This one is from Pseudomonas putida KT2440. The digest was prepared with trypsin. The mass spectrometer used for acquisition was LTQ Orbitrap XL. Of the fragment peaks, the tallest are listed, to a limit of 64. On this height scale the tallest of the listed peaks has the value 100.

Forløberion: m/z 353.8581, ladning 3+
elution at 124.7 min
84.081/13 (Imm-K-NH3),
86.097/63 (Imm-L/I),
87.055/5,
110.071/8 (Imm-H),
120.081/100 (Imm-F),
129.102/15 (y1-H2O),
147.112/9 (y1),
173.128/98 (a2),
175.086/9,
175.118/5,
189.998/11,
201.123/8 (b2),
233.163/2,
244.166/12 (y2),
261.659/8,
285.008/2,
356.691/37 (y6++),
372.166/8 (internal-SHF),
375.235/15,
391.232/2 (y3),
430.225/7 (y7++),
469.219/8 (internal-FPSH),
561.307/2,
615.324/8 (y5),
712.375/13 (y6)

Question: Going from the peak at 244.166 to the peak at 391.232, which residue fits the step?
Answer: Difference 147.066, in line with phenylalanine (F) (residue mass 147.068).

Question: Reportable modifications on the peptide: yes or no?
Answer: No modification to report.

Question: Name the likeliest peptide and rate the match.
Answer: SLFPSHFPK, probability 99%